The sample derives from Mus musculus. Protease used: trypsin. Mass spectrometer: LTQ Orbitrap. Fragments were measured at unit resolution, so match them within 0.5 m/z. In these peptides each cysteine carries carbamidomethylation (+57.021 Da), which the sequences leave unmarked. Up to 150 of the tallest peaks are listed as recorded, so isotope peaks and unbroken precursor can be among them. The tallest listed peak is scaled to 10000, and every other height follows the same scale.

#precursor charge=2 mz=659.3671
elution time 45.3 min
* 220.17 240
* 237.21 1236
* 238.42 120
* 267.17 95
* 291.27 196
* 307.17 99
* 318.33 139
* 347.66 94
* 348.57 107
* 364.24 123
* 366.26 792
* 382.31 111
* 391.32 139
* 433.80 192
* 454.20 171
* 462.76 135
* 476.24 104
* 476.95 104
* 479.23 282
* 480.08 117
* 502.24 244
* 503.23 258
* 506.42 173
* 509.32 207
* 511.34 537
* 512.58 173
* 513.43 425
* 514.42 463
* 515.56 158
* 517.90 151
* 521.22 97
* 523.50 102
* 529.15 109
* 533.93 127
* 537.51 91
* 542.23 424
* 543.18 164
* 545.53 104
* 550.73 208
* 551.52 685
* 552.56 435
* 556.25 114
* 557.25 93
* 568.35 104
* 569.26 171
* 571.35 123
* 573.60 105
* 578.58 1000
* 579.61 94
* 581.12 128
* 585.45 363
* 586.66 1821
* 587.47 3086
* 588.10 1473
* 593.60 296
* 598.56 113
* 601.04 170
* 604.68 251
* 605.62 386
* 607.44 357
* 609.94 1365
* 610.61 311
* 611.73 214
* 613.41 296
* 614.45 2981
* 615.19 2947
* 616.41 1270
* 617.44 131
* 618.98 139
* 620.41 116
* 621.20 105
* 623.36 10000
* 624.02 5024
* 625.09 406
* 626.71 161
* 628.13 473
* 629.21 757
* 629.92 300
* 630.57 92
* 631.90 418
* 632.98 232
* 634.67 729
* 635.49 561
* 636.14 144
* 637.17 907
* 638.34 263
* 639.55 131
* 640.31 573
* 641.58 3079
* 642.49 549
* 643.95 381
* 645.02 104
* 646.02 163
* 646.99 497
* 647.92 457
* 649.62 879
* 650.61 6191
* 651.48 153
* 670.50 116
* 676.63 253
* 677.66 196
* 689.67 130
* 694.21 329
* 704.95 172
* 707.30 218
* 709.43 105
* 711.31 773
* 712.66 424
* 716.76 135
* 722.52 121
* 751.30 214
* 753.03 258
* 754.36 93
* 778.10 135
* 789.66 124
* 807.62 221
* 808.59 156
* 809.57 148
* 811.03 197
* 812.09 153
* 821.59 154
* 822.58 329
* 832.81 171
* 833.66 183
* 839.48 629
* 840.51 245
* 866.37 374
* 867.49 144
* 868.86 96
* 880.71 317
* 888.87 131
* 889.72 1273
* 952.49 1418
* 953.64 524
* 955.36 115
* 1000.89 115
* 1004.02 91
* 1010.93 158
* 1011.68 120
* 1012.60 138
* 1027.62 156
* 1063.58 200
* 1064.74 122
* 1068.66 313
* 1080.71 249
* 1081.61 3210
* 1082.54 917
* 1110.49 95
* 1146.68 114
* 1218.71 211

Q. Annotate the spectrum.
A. {"511.34": "y5", "624.02": "y6 +L", "711.31": "y7 +S", "839.48": "y8 +Q", "952.49": "y9 +L", "1081.61": "y10 +E", "1218.71": "y11 +H", "609.94": "y11++", "237.21": "b2 +VH", "366.26": "b3 +E", "479.23": "b4 +L", "807.62": "b7 +QSL", "1068.66": "b10 +GFG", "1063.58": "y10-H2O", "650.61": "p-H2O++", "480.08": "b4 13C", "625.09": "y6 13C", "840.51": "y8 13C", "953.64": "y9 13C", "1064.74": "y10-H2O 13C", "1082.54": "y10 13C"}

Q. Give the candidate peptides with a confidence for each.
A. VHELQSLGFGPK[Label:13C(6)]
Assignment confidence: secure, 99%

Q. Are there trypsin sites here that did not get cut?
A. None.

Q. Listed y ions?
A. y5, y6, y7, y8, y9, y10 and y11.

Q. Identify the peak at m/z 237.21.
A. m/z 237.21 is due to b2, that is, the first 2 residues (VH), charge 1+.